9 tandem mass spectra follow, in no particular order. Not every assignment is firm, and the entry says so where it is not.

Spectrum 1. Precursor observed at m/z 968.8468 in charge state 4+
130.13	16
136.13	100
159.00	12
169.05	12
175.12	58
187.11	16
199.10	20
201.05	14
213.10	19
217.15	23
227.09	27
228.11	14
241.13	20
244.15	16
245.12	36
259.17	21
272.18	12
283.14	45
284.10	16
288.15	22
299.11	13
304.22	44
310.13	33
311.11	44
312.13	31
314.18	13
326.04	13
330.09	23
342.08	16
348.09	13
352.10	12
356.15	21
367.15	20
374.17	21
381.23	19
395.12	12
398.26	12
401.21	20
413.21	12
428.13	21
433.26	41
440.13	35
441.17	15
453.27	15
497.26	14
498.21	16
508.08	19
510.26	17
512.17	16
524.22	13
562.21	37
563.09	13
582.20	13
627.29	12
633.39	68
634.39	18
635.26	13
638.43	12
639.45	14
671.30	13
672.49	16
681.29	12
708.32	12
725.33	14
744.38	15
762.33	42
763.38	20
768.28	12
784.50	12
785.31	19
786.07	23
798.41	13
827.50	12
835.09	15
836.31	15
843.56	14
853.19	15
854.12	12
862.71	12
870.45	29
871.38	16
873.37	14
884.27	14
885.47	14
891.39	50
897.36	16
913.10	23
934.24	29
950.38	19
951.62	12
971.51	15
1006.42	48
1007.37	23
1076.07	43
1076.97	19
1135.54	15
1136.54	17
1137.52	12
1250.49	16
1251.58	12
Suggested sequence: no confident match

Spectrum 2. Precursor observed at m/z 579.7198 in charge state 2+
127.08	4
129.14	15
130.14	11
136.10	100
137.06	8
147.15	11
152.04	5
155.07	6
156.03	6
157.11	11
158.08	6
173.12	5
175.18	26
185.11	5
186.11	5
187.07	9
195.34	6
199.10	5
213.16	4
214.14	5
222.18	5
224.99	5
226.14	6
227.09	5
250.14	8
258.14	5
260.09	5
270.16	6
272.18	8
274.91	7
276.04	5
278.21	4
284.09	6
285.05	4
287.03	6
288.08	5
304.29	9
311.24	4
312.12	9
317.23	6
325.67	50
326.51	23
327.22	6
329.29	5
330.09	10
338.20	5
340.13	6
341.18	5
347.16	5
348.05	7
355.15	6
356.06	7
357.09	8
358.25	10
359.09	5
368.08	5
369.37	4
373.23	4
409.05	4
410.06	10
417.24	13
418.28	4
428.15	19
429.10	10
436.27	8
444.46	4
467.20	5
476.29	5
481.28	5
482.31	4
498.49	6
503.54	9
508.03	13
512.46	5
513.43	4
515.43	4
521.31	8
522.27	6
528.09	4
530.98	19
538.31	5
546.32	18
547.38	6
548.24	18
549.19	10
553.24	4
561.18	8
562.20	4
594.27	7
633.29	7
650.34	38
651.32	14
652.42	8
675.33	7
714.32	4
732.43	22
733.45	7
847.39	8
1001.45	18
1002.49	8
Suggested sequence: SS[Phospho]GDGEELER
Conf.: 50%
Runners-up: S[Phospho]SGDGEELER (prob. 45%)
Protein match: UDP-sugar transporter protein SLC35A5 (Slc35a5, Q921R7)
Fragment matches for the first candidate:
157.11  b2-H3PO4
175.18  y1
214.14  b3-H3PO4
284.09  a3
304.29  y2
312.12  b3
409.05  b4-H2O
417.24  y3
418.28  y3 isotope
530.98  precursor-H3PO4++
546.32  y4
547.38  y4 isotope
675.33  y5
732.43  y6
733.45  y6 isotope
847.39  y7

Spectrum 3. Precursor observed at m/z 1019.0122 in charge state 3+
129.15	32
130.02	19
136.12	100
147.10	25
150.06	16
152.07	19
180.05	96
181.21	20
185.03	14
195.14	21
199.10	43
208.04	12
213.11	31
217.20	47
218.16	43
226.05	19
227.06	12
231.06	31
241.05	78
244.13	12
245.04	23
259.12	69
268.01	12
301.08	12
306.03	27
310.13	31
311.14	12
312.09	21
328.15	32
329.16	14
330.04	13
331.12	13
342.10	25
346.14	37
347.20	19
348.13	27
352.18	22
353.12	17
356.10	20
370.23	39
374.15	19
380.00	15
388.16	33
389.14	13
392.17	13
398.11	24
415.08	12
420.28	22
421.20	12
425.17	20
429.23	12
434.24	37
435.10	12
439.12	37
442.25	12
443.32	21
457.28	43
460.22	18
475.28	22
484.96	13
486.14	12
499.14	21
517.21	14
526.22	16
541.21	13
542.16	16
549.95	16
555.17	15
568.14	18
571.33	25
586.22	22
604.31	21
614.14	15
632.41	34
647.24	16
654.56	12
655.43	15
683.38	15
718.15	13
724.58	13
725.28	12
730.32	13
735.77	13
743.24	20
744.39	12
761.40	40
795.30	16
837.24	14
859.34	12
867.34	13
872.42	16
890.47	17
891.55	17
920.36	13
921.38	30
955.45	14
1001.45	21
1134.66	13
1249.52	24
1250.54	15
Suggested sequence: EEESEEESNEEEEEDDEEES[Phospho]ESEAK
Conf.: 98%
Calculated mass: 3054.0154 Da | Protein match: SWI/SNF-related matrix-associated actin-dependent regulator of chromatin subfamily A member 2 (Smarca2, Q6DIC0)
Fragment matches:
129.15  y1-H2O
147.10  y1
218.16  y2
231.06  a2
241.05  b2-H2O
259.12  b2
347.20  y3
388.16  b3
434.24  y4
435.10  y4 isotope
475.28  b4 or b8++
586.22  b5-H2O
604.31  b5
730.32  y6
761.40  y7-H3PO4
859.34  y7
890.47  y8-H3PO4
921.38  a8
1249.52  y11-H3PO4
1250.54  y11-H3PO4 isotope

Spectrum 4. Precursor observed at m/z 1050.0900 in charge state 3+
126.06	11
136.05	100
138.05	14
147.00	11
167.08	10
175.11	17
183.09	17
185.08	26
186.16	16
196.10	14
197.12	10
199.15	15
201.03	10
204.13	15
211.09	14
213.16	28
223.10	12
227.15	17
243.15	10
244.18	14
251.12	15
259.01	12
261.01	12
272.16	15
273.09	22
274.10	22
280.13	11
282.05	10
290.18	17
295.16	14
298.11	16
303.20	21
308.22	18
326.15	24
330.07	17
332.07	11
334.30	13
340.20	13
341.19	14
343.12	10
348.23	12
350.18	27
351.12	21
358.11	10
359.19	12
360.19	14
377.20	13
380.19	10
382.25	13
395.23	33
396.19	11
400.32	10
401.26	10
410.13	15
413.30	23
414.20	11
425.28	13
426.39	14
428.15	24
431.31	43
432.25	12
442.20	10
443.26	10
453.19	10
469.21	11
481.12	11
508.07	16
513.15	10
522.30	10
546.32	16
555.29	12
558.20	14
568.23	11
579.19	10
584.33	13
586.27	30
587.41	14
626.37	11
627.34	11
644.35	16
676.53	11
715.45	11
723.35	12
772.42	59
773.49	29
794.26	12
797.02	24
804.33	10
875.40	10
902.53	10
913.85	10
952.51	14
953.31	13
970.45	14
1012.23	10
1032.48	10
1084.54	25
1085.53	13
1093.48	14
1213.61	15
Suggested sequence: DPLSYFAAYGSSSSDSSDENS[Phospho]EPEDAGRK
Conf.: 70%
Runners-up: DPLSYFAAYGSSSSDSS[Phospho]DENSEPEDAGRK (prob. 5%)
Fragment matches for the first candidate:
136.05  Y immonium
185.08  a2
213.16  b2
303.20  y2
308.22  b3-H2O
326.15  b3
360.19  y3
395.23  b4-H2O
396.19  b4-H2O isotope
413.30  b4 or y4-H2O
431.31  y4
432.25  y4 isotope
546.32  y5
723.35  b6
772.42  y7
773.49  y7 isotope
970.45  y9-H3PO4
1084.54  y10-H3PO4
1213.61  y11-H3PO4 or y23++

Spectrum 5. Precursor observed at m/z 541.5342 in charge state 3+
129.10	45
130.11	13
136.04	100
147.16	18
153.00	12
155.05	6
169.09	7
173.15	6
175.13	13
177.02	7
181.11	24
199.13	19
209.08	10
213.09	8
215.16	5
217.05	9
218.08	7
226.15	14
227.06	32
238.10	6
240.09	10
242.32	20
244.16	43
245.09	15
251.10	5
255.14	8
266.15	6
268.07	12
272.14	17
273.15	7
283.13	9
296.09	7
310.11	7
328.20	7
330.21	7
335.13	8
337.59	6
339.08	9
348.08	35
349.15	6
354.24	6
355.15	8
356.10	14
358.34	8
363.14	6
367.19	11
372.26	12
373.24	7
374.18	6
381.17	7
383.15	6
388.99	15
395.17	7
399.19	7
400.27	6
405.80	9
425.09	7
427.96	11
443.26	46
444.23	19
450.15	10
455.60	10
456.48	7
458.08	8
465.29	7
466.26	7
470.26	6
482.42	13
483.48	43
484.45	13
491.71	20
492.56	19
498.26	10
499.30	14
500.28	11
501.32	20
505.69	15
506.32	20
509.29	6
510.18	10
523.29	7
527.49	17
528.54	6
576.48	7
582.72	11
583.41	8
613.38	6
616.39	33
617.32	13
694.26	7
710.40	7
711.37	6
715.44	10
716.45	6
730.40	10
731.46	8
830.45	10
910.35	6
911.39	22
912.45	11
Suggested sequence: EDEAS[Phospho]T[Phospho]DVDEKPK
Conf.: 99%
Calculated mass: 1621.5798 Da | Protein match: Monocarboxylate transporter 1 (Slc16a1, P53986)
Fragment matches:
129.10  y1-H2O
147.16  y1
217.05  a2
226.15  y2-H2O
227.06  b2-H2O
244.16  y2
348.08  b6-H3PO4++
354.24  y3-H2O
356.10  b3-H2O
358.34  y6++
372.26  y3
405.80  b7-H3PO4++
501.32  y4
506.32  y8++
616.39  y5
617.32  y5 isotope
715.44  y6
830.45  y7

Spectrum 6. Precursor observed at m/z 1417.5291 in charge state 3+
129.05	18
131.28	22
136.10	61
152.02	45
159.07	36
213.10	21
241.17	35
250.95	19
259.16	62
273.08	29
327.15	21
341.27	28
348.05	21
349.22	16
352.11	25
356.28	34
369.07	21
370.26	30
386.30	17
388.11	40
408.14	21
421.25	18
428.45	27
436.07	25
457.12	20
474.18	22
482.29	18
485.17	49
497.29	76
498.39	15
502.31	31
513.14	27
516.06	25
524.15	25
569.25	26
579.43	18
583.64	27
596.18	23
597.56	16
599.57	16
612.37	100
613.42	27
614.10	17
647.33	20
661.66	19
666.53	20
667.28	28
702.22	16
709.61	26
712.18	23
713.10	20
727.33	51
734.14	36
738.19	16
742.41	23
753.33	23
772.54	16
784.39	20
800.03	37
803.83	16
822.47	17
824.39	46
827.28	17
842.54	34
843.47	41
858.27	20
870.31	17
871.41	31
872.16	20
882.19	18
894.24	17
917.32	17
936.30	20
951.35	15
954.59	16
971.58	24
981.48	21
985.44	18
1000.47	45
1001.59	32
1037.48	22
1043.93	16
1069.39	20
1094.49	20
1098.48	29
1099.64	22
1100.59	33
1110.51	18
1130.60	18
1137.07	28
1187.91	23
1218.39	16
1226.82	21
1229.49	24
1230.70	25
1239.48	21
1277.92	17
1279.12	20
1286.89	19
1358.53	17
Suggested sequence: SAAGS[Phospho]EKEEEPEEEEEEEEEYDEEEEEEDDDRPPK
Conf.: 85%
Runners-up: S[Phospho]AAGSEKEEEPEEEEEEEEEYDEEEEEEDDDRPPK (prob. 10%)
Calculated mass: 4249.5663 Da | Protein match: Transcription elongation factor SPT5 (Supt5h, O55201)
Fragment matches for the first candidate:
136.10  Y immonium
159.07  b2
341.27  y3
356.28  b7++ or b5-H3PO4
436.07  b5-H2O or b9-H3PO4++
485.17  b6-H3PO4 or b9++
497.29  y4
498.39  y4 isotope
612.37  y5
613.42  y5 isotope
727.33  y6
742.41  b8-H3PO4
842.54  y7
871.41  b9-H3PO4
951.35  b9-H2O
971.58  y8
985.44  b17++
1000.47  b10-H3PO4
1001.59  b10-H3PO4 isotope
1098.48  b10
1099.64  b10 isotope
1100.59  y9
1229.49  y10
1358.53  y11

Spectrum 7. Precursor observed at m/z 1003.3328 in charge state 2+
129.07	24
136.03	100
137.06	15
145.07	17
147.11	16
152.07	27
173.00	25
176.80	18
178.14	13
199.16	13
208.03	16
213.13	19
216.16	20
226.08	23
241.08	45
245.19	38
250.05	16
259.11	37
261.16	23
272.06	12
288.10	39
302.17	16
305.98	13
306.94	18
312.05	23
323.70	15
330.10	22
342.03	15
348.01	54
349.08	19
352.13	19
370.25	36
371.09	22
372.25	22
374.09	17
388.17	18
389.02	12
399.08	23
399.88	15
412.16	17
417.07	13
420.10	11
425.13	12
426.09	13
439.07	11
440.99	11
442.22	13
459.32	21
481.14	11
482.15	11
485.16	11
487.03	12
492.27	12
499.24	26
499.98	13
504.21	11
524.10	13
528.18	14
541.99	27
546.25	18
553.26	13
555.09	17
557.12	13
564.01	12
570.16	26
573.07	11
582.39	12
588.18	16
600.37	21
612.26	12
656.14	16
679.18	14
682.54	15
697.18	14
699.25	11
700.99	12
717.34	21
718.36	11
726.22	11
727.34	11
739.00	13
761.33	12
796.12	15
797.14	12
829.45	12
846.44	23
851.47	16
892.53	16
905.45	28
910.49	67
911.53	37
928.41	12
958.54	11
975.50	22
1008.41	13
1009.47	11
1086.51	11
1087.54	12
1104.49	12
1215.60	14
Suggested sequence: unknown

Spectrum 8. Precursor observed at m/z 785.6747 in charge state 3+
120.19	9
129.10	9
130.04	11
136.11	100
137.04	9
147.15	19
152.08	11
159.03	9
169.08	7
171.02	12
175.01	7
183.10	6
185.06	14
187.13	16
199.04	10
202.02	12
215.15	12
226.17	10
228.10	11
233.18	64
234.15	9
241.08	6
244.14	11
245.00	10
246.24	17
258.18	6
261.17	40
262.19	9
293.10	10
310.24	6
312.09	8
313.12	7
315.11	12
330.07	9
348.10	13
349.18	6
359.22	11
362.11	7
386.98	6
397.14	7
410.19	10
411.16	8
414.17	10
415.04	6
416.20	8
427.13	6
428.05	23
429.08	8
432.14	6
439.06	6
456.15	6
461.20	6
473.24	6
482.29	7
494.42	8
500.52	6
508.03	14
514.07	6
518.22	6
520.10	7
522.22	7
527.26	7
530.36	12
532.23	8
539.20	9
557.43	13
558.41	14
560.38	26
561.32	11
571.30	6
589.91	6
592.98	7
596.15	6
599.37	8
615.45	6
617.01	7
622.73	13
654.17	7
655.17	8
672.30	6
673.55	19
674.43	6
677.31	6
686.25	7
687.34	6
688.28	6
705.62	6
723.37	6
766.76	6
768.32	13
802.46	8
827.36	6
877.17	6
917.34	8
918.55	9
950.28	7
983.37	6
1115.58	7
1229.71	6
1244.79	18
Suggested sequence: FIIGSVS[Phospho]EDNS[Phospho]EDEISNLVK
Conf.: 70%
Runners-up: FIIGS[Phospho]VSEDNS[Phospho]EDEISNLVK (prob. 25%)
Protein match: Acetyl-CoA carboxylase 1 (Acaca, Q5SWU9)
Fragment matches for the first candidate:
120.19  F immonium
129.10  y1-H2O
147.15  y1
233.18  a2
246.24  y2
261.17  b2
359.22  y3
558.41  y10-H3PO4++
560.38  y5
561.32  y5 isotope
599.37  b6-H2O
615.45  y11-H3PO4++
673.55  y6
674.43  y6 isotope
768.32  b13-H2O++
802.46  y7
1115.58  y10-H3PO4
1229.71  y11-H3PO4

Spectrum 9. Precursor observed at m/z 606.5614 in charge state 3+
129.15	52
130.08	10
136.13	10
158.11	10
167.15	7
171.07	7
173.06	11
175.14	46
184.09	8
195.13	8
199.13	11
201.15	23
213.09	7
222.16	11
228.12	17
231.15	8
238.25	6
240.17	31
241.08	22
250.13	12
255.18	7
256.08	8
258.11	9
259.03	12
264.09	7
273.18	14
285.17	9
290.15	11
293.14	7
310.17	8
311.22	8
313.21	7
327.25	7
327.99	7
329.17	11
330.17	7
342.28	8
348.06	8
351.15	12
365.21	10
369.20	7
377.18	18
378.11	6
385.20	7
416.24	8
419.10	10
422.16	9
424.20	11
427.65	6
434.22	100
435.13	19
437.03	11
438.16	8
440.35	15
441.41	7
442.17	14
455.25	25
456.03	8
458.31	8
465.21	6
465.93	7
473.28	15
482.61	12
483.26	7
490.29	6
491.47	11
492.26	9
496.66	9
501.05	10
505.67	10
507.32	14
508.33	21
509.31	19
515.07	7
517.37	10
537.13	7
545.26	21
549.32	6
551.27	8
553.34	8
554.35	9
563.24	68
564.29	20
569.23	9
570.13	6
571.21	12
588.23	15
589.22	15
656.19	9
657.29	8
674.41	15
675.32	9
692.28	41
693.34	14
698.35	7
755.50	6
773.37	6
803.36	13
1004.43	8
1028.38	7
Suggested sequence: EKAEEEGGS[Phospho]EEEGSDR
Conf.: 99%
Calculated mass: 1816.6636 Da | Protein match: Neurofilament medium polypeptide (Nefm, P08553)
Fragment matches:
158.11  y1-NH3
175.14  y1
240.17  b2-H2O
258.11  b2
290.15  y2
311.22  b3-H2O
329.17  b3
377.18  y3
378.11  y3 isotope
434.22  y4
435.13  y4 isotope
458.31  b4
545.26  y5-H2O
563.24  y5
564.29  y5 isotope
569.23  b5-H2O
692.28  y6
693.34  y6 isotope
698.35  b6-H2O
803.36  y7-H2O
1004.43  y10-H3PO4
1028.38  b10-H3PO4

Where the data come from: Derived from Mus musculus. Analysis was carried out on Orbitrap Fusion Lumos. The fragment scans are low resolution (about ±0.5 m/z).